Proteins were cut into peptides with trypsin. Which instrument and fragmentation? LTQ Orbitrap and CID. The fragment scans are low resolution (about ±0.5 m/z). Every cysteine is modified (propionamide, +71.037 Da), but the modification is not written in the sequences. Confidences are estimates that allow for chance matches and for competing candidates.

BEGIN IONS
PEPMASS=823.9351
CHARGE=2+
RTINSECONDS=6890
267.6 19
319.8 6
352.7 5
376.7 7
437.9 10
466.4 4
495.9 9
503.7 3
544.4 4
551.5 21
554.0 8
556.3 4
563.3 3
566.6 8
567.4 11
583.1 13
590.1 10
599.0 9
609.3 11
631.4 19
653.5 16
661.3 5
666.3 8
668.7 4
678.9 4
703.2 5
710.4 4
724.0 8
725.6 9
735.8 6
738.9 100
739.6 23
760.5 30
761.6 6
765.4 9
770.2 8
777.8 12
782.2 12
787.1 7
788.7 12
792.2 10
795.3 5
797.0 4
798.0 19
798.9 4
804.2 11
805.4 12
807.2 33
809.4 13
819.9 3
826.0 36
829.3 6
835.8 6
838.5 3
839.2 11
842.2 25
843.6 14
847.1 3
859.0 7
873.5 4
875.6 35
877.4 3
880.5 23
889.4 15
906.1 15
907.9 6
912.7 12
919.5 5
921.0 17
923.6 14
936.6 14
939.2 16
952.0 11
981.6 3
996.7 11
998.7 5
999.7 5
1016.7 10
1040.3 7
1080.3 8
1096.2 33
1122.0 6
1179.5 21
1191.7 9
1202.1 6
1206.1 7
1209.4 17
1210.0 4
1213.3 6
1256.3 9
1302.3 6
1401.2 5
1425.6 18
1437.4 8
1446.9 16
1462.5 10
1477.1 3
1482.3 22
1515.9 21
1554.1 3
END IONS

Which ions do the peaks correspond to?
738.9 y14^2 or y7 | 1096.2 y10 | 1425.6 b14-H2O | 1209.4 y11 or b12 | 437.9 y4 or b5 | 666.3 b7 | 1080.3 b11 | 795.3 b8 | 710.4 y13^2

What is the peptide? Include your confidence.
AVGPIIDELATEYAGK - very strong, 99%

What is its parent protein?
Thioredoxin (trxA, A0ABQ0E867), residues 35 to 50.

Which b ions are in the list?
b7, b8 and b11.

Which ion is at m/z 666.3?
m/z 666.3 is assigned as b7, that is, the first 7 residues (AVGPIID), charge 1+.